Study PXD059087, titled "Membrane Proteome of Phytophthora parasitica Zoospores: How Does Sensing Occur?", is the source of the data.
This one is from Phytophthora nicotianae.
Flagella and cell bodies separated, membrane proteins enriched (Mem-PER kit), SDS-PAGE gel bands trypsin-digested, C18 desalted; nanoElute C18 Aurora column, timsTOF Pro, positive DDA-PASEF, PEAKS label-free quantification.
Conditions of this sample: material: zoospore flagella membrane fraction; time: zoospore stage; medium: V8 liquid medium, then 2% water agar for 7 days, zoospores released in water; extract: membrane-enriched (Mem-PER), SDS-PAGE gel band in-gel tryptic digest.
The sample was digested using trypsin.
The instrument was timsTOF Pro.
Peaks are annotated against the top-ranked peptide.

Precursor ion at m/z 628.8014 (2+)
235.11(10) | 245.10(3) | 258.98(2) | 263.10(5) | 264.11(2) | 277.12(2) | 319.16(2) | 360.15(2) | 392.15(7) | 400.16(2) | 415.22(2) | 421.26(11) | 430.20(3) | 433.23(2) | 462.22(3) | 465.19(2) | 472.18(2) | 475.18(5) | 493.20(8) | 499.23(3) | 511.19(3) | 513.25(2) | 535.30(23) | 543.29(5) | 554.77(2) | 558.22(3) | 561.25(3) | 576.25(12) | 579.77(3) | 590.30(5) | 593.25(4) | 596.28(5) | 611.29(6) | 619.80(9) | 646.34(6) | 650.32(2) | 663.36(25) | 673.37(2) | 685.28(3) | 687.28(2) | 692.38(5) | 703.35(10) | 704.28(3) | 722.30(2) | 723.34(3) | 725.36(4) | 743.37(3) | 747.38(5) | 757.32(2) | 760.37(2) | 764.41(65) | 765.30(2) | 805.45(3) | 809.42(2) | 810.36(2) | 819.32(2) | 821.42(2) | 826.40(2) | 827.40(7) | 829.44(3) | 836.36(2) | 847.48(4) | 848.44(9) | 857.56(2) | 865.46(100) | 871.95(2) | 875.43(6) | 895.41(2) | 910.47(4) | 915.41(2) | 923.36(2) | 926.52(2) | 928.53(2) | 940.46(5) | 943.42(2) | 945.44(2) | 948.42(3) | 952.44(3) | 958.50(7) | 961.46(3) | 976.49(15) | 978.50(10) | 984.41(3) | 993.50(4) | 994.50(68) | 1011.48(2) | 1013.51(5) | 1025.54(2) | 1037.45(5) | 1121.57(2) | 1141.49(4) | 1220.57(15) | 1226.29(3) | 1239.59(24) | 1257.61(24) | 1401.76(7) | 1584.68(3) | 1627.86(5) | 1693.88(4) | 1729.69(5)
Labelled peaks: 421.26 y_3 +FVR | 535.30 y_4 +N | 663.36 y_5 +Q | 764.41 y_6 +T | 865.46 y_7 +T | 433.23 y_7++ | 994.50 y_8 +E | 263.10 b_2 +DF | 392.15 b_3 +E | 493.20 b_4 +T | 722.30 b_6 +TQ | 646.34 y_5-NH3 | 747.38 y_6-NH3 | 976.49 y_8-H2O | 245.10 b_2-H2O | 475.18 b_4-H2O | 819.32 b_7-NH3 | 235.11 a_2 | 619.80 precursor-H2O++
Candidate peptides:
  DFETTQNFVR (prob. 99%)
Mods: none | Elemental formula: C55H81N15O19 | Precursor error: +3.9 ppm | Explained intensity: 53% | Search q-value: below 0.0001